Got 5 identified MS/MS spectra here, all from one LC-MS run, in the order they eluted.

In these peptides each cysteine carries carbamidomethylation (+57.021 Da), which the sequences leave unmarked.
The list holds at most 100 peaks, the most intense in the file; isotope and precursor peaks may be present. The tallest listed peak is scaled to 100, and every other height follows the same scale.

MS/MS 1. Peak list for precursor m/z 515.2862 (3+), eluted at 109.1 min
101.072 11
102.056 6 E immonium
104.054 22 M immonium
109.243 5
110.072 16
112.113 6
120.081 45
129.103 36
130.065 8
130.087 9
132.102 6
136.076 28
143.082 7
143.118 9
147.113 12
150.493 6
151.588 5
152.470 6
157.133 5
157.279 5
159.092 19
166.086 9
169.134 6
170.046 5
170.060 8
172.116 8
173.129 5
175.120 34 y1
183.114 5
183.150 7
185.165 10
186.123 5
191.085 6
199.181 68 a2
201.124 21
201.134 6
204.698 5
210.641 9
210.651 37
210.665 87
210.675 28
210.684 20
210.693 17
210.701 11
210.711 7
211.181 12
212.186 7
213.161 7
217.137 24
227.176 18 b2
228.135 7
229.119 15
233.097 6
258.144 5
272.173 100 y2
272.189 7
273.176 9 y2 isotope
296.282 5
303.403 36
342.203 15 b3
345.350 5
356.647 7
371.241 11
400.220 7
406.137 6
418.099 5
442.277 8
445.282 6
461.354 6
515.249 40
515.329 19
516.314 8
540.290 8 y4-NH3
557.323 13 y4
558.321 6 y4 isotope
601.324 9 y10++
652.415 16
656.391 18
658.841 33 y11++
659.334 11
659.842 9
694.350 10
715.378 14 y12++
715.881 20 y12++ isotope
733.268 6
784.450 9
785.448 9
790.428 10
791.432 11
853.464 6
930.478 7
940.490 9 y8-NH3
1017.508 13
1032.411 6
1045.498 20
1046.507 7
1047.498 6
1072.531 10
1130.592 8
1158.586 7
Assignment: ILDIMSEAIREPR with an M+1 precursor, confident
Monoisotopic mass: 1541.8236 Da | Precursor neutral mass: 1542.837 Da (M+1 peak)

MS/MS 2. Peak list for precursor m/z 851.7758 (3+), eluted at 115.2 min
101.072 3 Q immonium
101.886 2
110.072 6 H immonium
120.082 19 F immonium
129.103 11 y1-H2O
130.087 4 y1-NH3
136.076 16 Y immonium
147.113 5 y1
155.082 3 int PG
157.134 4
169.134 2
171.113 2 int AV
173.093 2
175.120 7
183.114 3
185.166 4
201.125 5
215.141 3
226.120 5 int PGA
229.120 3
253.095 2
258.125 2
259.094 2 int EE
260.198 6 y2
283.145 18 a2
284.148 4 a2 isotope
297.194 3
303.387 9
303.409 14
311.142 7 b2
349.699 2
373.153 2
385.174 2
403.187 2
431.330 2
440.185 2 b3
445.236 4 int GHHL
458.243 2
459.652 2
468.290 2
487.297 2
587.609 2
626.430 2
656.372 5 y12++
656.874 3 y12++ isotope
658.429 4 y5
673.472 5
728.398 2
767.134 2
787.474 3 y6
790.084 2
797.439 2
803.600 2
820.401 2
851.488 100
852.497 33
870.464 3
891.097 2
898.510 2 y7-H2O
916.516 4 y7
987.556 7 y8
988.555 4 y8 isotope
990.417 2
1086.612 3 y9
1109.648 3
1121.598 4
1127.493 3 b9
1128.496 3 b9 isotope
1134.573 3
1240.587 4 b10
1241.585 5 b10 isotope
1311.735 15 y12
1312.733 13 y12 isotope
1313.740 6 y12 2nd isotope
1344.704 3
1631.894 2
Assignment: YFEEQVGHHLPGAVAEELRELK with an M+2 precursor, confident
Monoisotopic mass: 2550.2867 Da | Precursor neutral mass: 2552.306 Da (M+2 peak)

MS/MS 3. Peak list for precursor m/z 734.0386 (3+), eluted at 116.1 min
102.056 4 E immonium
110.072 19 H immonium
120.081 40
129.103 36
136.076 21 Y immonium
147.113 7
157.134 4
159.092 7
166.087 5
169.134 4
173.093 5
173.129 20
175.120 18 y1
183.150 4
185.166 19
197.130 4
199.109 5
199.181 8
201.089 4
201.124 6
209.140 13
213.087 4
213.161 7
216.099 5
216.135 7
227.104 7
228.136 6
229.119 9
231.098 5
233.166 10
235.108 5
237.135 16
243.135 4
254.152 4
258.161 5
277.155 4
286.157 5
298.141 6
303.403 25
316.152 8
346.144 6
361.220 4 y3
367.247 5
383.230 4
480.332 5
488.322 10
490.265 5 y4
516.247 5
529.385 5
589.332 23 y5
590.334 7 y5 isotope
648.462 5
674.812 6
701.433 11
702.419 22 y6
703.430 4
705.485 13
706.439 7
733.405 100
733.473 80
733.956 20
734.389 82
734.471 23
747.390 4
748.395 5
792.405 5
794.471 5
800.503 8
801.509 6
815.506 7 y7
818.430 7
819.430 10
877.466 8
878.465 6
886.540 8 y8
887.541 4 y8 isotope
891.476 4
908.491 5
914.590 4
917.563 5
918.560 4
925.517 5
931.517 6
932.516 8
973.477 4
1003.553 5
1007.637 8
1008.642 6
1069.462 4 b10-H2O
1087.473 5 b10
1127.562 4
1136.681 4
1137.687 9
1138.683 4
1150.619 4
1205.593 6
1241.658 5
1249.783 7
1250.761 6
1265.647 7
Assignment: YPADIHTDSSPEALIVESVR with an M+1 precursor, fairly confident
Monoisotopic mass: 2198.0855 Da | Precursor neutral mass: 2199.094 Da (M+1 peak)

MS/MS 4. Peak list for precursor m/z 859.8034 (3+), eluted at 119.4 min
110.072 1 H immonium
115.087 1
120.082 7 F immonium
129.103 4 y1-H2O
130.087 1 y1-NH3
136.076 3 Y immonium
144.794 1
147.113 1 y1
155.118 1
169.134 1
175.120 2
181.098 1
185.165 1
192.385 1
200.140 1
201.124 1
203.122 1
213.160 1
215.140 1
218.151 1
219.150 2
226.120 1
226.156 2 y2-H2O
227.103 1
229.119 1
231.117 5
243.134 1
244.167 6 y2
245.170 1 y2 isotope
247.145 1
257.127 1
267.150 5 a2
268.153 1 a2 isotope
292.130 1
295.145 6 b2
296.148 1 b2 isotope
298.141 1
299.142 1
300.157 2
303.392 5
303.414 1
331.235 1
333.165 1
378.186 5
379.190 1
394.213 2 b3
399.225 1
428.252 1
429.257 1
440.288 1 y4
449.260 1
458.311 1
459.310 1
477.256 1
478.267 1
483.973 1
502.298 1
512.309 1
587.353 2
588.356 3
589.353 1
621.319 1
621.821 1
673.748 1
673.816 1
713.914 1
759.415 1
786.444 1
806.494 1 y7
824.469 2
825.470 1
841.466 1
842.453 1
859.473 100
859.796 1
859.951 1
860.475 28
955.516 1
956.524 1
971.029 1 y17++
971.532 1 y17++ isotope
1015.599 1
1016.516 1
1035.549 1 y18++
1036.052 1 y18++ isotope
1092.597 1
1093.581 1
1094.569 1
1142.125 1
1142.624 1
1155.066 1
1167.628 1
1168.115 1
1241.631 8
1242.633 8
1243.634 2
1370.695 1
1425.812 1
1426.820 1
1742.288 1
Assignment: FFVLESLKDLYKGDDHTKPVPK with an M+1 precursor, fairly confident
Monoisotopic mass: 2575.3686 Da | Precursor neutral mass: 2576.388 Da (M+1 peak)

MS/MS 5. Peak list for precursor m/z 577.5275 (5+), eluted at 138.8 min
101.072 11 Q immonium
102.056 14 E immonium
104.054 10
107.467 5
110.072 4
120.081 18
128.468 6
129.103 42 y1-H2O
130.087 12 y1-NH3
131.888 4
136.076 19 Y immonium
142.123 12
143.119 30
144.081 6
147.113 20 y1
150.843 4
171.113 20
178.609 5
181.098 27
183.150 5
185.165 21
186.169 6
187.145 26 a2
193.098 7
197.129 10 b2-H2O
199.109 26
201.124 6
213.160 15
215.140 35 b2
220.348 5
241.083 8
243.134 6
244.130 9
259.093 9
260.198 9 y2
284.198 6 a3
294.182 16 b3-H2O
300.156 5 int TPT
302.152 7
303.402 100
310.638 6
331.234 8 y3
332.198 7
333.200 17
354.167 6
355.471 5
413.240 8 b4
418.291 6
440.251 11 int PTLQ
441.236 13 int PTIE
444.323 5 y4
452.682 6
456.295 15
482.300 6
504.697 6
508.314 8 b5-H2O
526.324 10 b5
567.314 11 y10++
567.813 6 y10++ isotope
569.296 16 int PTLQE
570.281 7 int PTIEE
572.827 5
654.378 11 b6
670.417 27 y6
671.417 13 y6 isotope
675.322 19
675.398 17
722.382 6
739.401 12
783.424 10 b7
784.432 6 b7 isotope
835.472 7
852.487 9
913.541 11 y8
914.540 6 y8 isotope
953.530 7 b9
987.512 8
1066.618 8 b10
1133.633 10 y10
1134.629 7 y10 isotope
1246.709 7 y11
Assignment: ITPTLQELGIPTIEELGYDKPELALK with an M+2 precursor, confident
Monoisotopic mass: 2880.5736 Da | Precursor neutral mass: 2882.601 Da (M+2 peak)

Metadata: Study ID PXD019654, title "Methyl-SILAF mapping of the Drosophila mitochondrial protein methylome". organism=Drosophila melanogaster. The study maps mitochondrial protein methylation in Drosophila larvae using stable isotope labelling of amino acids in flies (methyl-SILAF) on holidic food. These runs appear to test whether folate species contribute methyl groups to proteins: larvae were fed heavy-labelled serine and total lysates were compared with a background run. Larvae grown on holidic food with light or isotope-labelled serine; total larval proteins reduced, alkylated, trypsin-digested, desalted on C18; LC-MS/MS on Q Exactive HF. Enzyme: trypsin. Fragmented by HCD.